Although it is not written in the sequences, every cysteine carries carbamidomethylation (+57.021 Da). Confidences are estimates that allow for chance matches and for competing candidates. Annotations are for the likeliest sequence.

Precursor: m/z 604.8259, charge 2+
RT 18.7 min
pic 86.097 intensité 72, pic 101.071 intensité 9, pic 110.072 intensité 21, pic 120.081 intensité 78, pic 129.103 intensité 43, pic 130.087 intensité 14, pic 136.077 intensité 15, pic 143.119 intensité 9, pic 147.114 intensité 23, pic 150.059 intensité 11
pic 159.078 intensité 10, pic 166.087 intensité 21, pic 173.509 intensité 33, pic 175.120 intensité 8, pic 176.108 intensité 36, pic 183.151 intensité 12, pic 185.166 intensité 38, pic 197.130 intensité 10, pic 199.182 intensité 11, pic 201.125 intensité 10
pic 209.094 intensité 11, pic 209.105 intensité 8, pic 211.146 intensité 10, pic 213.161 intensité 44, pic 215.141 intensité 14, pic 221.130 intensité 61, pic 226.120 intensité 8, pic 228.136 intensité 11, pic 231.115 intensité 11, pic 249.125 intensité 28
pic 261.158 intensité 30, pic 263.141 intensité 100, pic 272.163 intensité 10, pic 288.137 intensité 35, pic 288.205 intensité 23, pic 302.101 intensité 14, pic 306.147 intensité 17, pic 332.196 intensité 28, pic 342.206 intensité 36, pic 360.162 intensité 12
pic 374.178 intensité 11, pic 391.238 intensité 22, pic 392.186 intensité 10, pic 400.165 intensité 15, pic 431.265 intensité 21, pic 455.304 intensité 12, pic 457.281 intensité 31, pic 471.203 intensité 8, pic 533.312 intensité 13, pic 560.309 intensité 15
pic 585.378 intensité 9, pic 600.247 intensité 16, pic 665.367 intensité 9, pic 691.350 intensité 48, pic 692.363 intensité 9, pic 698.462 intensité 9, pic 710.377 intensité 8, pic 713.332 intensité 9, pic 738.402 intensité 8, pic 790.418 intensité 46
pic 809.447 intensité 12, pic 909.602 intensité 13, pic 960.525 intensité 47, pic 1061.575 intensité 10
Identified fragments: {"120.081": "immonium F", "86.097": "immonium L/I", "221.130": "a2", "691.350": "y6", "960.525": "y9", "790.418": "y7", "213.161": "internal LV", "129.103": "y1-H2O", "185.166": "internal LV-CO", "288.137": "b3-H2O", "261.158": "y2", "249.125": "b2", "332.196": "y3", "147.114": "y1", "431.265": "y4", "306.147": "b3", "560.309": "y5", "130.087": "y1-NH3", "360.162": "internal VME", "231.115": "b2-H2O", "272.163": "internal TGL", "1061.575": "y10", "159.078": "internal TG"}
Leading candidate: FTGLVMEVANK
How sure: 99%
Mods: none | Formula: C54H89N13O16S | Calculated monoisotopic mass: 1207.6271 Da | Error: +8.4 ppm | Matched intensity: 53% | Species: Saccharomyces cerevisiae
Looks chimeric with: DFHAELSTPLLKPVNK, charge 3, m/z 603.67; its peaks: b3 400.165, y4 457.281, b4 471.203, y5 585.378, b5 600.247, y6 698.462, b6 713.332

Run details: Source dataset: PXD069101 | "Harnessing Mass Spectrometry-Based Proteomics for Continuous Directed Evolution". The specimen is from Saccharomyces cerevisiae. The sample: method: nano C18 LC, Orbitrap Fusion DDA, label-free. Digested with trypsin. Fragmented using HCD.